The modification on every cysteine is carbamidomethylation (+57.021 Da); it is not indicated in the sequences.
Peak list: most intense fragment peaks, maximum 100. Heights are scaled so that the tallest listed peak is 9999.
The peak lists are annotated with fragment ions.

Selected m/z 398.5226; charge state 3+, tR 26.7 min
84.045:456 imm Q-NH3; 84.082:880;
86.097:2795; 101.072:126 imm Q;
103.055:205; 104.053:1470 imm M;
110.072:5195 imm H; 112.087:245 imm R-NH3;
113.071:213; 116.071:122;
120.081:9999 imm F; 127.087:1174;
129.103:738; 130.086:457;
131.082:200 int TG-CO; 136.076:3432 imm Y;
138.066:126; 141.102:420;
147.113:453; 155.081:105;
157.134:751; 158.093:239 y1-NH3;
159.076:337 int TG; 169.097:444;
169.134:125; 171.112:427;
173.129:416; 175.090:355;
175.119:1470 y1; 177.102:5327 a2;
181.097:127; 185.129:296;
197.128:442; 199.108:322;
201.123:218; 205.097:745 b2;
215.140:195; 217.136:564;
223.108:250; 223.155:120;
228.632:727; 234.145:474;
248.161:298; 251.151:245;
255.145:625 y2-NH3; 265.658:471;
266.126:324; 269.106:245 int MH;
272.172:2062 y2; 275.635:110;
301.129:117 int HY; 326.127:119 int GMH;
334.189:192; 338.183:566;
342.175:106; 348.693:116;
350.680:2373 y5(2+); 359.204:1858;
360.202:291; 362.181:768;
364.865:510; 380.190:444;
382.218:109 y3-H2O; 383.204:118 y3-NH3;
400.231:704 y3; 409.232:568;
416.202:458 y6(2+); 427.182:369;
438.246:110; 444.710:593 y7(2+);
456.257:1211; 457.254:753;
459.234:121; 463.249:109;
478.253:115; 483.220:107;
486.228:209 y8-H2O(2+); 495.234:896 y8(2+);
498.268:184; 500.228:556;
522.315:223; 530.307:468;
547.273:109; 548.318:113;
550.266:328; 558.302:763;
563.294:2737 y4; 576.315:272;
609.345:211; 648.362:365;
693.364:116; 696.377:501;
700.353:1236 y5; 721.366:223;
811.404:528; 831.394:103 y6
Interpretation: GFTGMHYQPR, probability 99%
Modified residues: none
Calculated mass: 1192.5448 Da
Mass error: +1.0 ppm
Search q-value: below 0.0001
From protein: Lipoprotein signal peptidase (lspA, Q1DFD0)
Position in protein: 55-64
Organism: Myxococcus xanthus

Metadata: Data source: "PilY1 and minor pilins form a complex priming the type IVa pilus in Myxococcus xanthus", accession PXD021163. Taxonomy: Myxococcus xanthus DK 1622. Sample details: strain: DK1622 derivative. Peptides were produced with trypsin as the protease. Instrument = Q Exactive.